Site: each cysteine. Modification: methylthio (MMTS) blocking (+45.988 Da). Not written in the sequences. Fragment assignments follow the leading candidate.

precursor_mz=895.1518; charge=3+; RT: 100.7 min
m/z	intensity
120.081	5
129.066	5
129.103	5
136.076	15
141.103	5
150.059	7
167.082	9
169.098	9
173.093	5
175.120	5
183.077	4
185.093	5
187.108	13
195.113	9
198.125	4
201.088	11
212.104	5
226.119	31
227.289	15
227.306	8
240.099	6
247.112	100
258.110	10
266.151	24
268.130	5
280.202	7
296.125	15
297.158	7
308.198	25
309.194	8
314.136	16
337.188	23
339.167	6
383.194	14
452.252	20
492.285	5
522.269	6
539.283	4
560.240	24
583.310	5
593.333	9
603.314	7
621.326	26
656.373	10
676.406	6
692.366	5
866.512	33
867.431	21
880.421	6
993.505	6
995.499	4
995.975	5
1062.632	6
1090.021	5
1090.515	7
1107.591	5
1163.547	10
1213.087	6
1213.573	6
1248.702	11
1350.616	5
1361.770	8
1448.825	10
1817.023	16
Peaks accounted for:
150.059	y1 +M
247.112	y2 +P
560.240	y5 +PSE
867.431	y8 +PPI
656.373	b7
866.512	b9 +PI
1062.632	b11 +PV
1248.702	b13 +AD
1448.825	b15 +IS
1817.023	b19
141.103	b3-H2O^2+
266.151	APP internal
296.125	PSE-H2O internal
308.198	PIP internal
314.136	PSE internal
383.194	PVAD internal
492.285	PPIPS internal
583.310	PVADIS internal
593.333	PIPVAD internal
621.326	PPIPSE internal
Peptide call: KIGAATNPIPVADISPTVAPPIPSEPM 90%
Chemical formula: C121H199N29O37S
Calculated monoisotopic mass: 2682.4302 Da
Precursor error: +1.2 ppm
Intensity explained: 52%
Bond coverage: 9 of 26
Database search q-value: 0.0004
Precursor neutral mass: 2682.434 Da
Residues whose order the peaks leave open: K1-N7, P8-I9, P10-V11, A12-D13, I14-S15, P16-A19, P20-I22, P23-E25

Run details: The sample was sourced from Arabidopsis thaliana. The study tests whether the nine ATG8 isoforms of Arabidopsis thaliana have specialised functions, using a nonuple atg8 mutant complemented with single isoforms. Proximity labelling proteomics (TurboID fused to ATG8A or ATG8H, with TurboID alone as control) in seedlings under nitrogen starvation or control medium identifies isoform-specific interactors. Sample details: strain: Col-0; material: seedlings, 7-day-old; extract: streptavidin pull-down of biotinylated proteins, on-bead trypsin digest. Enzymatic digestion was performed using trypsin. Recorded with HCD fragmentation (instrument: Orbitrap Exploris 480).